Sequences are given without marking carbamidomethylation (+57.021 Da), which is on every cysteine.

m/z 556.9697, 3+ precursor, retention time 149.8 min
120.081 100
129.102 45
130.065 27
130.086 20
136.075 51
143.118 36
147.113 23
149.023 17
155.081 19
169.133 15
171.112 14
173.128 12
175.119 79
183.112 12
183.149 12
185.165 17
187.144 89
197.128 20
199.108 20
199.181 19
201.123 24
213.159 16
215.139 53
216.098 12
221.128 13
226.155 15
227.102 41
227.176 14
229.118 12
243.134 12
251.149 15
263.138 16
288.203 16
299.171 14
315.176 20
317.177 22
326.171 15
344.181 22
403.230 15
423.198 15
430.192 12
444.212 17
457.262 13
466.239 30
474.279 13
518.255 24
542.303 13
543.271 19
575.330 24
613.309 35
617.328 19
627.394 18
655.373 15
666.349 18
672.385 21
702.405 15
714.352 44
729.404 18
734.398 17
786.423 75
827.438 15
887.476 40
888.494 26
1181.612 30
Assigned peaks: 175.119 y1, 288.203 y2, 474.279 y3, 575.330 y4, 672.385 y5, 729.404 y6, 786.423 y7, 887.476 y8, 215.139 b2, 344.181 b3, 457.262 b4, 197.128 b2-H2O, 326.171 b3-H2O, 187.144 a2, 216.098 internal TGG
Best match: TIELPEVTGGPTWIR - 99%
Mods: none; Chemical formula: C76H121N19O23; Theoretical neutral mass: 1667.8883 Da; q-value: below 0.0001; Order not shown by the fragments: T1-I2, P5-V7

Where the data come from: The sample analysed here came from Schistosoma mansoni. The sample: material: male posterior third (back end); time: adult, 45 days after mouse infection; sex: male. The sample was digested using trypsin.